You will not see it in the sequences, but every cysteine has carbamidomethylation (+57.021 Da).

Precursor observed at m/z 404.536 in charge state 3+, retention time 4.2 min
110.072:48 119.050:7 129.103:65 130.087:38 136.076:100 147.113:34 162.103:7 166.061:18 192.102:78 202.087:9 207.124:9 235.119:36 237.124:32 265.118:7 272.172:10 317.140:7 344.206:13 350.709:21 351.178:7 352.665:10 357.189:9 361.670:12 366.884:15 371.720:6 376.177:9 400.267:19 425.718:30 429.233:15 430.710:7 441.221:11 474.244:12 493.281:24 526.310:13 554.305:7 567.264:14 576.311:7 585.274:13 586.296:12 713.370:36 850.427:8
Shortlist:
  YTPHHRTGDK, 99%
Calculated monoisotopic mass: 1210.5843 Da
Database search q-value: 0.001
Species: Mus musculus
Order not shown by the fragments: Y1-T2, R6-D9
Labelled peaks:
110.072 48 H immonium
119.050 7 unknown
129.103 65 y1-H2O+
130.087 38 y1-NH3+
136.076 100 Y immonium
147.113 34 y1+
162.103 7 unknown
166.061 18 unknown
192.102 78 unknown
202.087 9 unknown
207.124 9 int PH-CO
235.119 36 int PH
237.124 32 a2+
265.118 7 b2+
272.172 10 unknown
317.140 7 unknown
344.206 13 unknown
350.709 21 unknown
351.178 7 unknown
352.665 10 unknown
357.189 9 y6++
361.670 12 unknown
366.884 15 unknown
371.720 6 unknown
376.177 9 unknown
400.267 19 unknown
425.718 30 y7++
429.233 15 unknown
430.710 7 unknown
441.221 11 unknown
474.244 12 y8++
493.281 24 unknown
526.310 13 unknown
554.305 7 unknown
567.264 14 unknown
576.311 7 y5+
585.274 13 unknown
586.296 12 unknown
713.370 36 y6+
850.427 8 y7+

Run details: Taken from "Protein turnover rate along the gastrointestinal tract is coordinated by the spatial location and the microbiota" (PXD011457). Sample: Mus musculus. The sample: fraction: SAX fraction pH 11. Enzyme used for proteolysis: trypsin. Tandem mass spectra were obtained by HCD.